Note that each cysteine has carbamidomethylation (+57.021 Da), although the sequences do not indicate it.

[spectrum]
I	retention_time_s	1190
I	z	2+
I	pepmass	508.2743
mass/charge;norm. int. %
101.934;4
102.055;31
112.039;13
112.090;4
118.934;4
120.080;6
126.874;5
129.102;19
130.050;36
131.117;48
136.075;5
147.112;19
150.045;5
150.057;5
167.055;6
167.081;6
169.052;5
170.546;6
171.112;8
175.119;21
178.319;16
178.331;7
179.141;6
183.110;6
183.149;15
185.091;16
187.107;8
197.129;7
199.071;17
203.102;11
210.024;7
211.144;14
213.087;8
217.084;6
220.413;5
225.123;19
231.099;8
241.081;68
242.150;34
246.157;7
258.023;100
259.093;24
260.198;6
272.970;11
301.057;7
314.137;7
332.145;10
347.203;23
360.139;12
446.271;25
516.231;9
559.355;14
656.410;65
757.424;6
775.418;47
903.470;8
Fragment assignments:
- y1 +R, 175.119
- y2 +A, 246.157
- y3 +T, 347.203
- y4 +V, 446.271
- y5 +L, 559.355
- y6 +P, 656.410
- b1 +(ac)-S, 130.050
- b2 +E, 259.093
- b3 +T, 360.139
- b2-H2O, 241.081
- a1, 102.055
- a2, 231.099
- a3, 332.145
Rank 1: (ac)-SETPLVTAR, 99%
Mods: acetylation on the N-terminus
Error: -0.5 ppm
Cleavages seen: 8 of 8

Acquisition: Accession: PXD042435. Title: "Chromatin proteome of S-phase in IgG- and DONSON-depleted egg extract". Material from Xenopus laevis was analysed. Replicating chromatin from Xenopus laevis egg extract was isolated in mid S-phase to test the role of DONSON in DNA replication. Extract was immunodepleted with control IgG or DONSON antibodies, and the chromatin proteome was analysed by mass spectrometry after gel fractionation. Experimental condition: material: egg extract replicating chromatin; fraction: band 08. Peptides were generated by digestion with trypsin. The experiment used Orbitrap Fusion Lumos as its mass spectrometer.